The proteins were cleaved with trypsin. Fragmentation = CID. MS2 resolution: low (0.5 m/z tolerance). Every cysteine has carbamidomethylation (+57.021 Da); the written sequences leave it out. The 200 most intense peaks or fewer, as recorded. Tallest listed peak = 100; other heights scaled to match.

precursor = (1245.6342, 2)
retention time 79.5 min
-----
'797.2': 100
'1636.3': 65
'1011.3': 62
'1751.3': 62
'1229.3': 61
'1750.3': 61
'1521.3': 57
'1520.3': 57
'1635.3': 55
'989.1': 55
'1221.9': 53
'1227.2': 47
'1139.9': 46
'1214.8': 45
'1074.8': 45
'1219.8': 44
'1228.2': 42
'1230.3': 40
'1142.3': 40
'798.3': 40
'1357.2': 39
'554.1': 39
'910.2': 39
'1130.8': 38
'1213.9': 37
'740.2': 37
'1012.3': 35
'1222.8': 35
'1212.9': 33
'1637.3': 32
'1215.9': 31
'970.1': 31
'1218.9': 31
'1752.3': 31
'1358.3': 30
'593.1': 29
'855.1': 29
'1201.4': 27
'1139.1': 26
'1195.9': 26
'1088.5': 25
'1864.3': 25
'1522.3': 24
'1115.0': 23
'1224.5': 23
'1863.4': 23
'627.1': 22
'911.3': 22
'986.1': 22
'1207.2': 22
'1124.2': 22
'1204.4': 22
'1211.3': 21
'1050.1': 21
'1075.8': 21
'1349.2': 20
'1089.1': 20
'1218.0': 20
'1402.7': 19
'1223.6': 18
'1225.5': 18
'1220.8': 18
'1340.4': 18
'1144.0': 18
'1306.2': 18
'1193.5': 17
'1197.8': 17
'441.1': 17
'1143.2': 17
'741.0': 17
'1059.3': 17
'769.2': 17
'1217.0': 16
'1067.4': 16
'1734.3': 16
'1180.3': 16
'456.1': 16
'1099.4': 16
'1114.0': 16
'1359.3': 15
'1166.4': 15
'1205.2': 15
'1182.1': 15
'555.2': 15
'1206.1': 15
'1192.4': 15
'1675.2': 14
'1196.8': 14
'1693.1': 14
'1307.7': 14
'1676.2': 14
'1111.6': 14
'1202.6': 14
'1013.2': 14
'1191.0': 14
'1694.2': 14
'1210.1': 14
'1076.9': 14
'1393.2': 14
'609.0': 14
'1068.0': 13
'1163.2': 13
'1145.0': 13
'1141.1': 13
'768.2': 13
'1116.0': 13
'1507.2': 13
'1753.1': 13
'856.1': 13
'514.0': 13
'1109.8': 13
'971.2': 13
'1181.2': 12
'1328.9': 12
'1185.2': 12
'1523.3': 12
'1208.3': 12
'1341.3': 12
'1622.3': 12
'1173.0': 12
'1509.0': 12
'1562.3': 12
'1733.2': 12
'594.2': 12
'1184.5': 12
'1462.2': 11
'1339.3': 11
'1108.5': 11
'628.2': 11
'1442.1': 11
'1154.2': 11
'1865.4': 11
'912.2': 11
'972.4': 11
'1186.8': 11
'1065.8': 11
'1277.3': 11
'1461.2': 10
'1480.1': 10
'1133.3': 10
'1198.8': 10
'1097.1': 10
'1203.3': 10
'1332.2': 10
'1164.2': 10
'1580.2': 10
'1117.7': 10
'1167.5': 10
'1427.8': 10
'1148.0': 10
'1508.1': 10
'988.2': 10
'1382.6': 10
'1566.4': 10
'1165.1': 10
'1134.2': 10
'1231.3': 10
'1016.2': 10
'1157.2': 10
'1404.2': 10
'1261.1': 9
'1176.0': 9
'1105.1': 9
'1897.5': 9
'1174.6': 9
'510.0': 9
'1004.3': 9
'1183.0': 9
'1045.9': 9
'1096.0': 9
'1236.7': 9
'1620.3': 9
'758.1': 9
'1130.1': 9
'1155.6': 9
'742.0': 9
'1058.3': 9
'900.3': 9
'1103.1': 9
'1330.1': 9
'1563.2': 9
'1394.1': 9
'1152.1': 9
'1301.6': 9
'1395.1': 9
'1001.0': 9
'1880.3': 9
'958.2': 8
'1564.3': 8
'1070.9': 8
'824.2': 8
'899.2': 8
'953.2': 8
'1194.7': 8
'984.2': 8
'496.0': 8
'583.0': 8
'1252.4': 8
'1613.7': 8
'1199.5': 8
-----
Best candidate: VIEGDLLDDYQSMTIGFHVIPK
Estimated confidence: 99%
PTMs: none
Monoisotopic mass: 2489.2512 Da
Precursor error: +1.1 ppm
Precursor neutral mass: 2489.254 Da
Residues whose order the peaks leave open: V1-E3, G4-D5, L7-D8, G16-F17, V19-K22
Annotated peaks:
456.1: y4
496.0: b5-H2O
514.0: b5
593.1: y5
594.2: y5 isotope
609.0: b6-H2O
627.1: b6
628.2: b6 isotope
740.2: y6 or b7
797.2: y7
798.3: y7 isotope
855.1: b8
856.1: b8 isotope
910.2: y8
911.3: y8 isotope
970.1: b9
971.2: b9 isotope
989.1: y17++
1011.3: y9
1012.3: y9 isotope
1074.8: y19++
1133.3: b10
1142.3: y10
1143.2: y10 isotope
1229.3: y11
1230.3: y11 isotope
1520.3: y13
1521.3: y13 isotope
1897.5: b17